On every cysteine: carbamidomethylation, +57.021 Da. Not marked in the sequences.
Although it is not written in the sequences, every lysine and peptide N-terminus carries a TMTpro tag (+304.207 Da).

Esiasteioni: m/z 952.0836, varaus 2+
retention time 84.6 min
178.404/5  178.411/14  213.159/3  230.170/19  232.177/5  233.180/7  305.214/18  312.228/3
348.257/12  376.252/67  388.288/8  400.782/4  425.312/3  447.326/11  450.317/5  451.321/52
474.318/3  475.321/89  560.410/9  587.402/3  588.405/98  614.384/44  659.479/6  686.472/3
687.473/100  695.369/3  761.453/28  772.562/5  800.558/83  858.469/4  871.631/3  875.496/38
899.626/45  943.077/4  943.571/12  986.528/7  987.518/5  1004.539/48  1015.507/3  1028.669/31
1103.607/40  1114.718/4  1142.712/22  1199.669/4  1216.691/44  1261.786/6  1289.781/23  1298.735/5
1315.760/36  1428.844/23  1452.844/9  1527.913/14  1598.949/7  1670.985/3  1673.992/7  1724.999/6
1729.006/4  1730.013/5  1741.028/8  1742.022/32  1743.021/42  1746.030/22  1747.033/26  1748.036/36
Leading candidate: AVIVLVENFYK
ID confidence: 99%
Theoretical neutral mass: 1902.1476 Da
Mass error: +2.7 ppm
Share of listed intensity explained: 79%
Bonds covered: 10 of 10
Taxon: Homo sapiens
Order not shown by the fragments: none
Peak assignments: 213.159 (int(VI)), 305.214 (whole tag), 312.228 (int(VIV)), 348.257 (a1), 376.252 (b1), 425.312 (int(VIVL)), 447.326 (a2), 451.321 (y1), 475.321 (b2), 560.410 (a3), 588.405 (b3), 614.384 (y2), 659.479 (a4), 687.473 (b4), 761.453 (y3), 772.562 (a5), 800.558 (b5), 858.469 (y4-NH3), 871.631 (a6), 875.496 (y4), 899.626 (b6), 943.077 (precursor-H2O^2), 943.571 (precursor-NH3^2), 986.528 (y5-H2O), 987.518 (y5-NH3), 1004.539 (y5), 1028.669 (b7), 1103.607 (y6), 1114.718 (a8), 1142.712 (b8), 1199.669 (y7-NH3), 1216.691 (y7), 1261.786 (a9), 1289.781 (b9), 1298.735 (y8-NH3), 1315.760 (y8), 1428.844 (y9), 1452.844 (b10), 1527.913 (y10)

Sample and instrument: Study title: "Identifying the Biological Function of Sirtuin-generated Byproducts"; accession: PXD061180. Taxonomy: Homo sapiens. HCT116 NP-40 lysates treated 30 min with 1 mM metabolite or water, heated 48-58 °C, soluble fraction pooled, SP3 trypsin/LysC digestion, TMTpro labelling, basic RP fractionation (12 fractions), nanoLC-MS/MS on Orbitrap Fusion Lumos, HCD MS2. Sample details: strain: HCT116; material: cell lysate; extract: soluble fraction after 48-58 °C heat gradient; multiplexed treatments: water control, O-acetyl-ADP-ribose, ADP-ribose, nicotinamide, NAD, AMP (1 mM each). Protease: trypsin. How were the spectra acquired? On Orbitrap Fusion Lumos, using HCD.